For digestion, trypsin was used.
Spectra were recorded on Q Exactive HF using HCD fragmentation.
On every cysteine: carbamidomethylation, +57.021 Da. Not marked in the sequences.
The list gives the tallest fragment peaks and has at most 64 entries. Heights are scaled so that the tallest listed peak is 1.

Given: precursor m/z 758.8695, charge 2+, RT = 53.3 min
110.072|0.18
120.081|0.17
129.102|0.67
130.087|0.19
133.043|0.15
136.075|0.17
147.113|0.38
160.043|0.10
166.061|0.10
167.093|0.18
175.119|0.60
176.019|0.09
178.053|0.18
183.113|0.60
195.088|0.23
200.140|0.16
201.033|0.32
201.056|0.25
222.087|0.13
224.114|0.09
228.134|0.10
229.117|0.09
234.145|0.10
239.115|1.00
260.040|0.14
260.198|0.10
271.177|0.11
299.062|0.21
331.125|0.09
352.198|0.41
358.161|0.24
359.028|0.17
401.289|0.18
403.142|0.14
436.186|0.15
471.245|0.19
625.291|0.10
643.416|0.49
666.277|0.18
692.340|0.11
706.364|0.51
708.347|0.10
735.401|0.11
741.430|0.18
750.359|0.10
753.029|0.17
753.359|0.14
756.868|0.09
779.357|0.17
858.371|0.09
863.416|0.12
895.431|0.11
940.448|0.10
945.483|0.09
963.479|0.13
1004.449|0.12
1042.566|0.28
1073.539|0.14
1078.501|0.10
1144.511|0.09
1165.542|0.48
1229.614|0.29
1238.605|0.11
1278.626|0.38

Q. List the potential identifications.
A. THISDALLTECEK
Estimated probability: 0.99

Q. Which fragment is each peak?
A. 147.113 y1+, 436.186 y3+, 666.277 y5+, 779.357 y6+, 963.479 y8+, 1078.501 y9+, 1165.542 y10+, 1278.626 y11+, 708.347 y12++, 239.115 b2+, 352.198 b3+, 625.291 b6+, 129.102 y1-H2O+, 130.087 y1-NH3+, 945.483 y8-H2O+, 750.359 prec-NH3++, 110.072 imm H, 133.043 imm C(cam)

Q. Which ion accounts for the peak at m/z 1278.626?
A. m/z 1278.626 represents y11+, namely the last 11 residues (ISDALLTECEK), charge 1+.

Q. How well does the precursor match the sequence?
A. That is an error of +0.4 ppm, since the calculated m/z is 758.8692.

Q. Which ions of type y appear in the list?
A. y1, y3, y5, y6, y8, y9, y10, y11 and y12.

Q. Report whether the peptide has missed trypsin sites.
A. Zero.